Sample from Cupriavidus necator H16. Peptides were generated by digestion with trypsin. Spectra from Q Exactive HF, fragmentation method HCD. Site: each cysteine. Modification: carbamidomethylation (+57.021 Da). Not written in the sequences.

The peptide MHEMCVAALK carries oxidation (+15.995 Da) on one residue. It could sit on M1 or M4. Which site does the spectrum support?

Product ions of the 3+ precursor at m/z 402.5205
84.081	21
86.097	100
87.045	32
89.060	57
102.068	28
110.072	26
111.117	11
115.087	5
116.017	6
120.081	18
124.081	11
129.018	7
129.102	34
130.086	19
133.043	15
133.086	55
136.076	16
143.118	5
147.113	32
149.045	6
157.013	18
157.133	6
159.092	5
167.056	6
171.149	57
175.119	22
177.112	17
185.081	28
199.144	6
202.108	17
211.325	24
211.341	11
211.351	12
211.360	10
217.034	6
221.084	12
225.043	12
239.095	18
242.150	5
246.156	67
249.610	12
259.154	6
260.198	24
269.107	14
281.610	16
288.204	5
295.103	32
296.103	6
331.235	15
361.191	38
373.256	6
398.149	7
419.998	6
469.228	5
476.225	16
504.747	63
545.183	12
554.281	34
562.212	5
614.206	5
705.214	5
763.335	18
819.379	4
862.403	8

The ion evidence from b2+ at 269.107, b3+ at 398.149 and y8++ at 469.228 matches a modified M4 and not a modification on M1. Site: M4. Peptide: MHEM(+15.99)CVAALK.

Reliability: 99%
Ions assigned: y1+ +K at 147.113 | y2+ +L at 260.198 | y3+ +A at 331.235 | y8++ at 469.228 | b2+ +MH at 269.107 | b3+ +E at 398.149 | b4+ +M(+15.99) at 545.183 | b5+ +C at 705.214 | y1-H2O+ at 129.102 | y1-NH3+ at 130.086 | int. VAA at 242.150 | immonium K-NH3 at 84.081 | immonium L/I at 86.097 | immonium H at 110.072 | immonium C(cam) at 133.043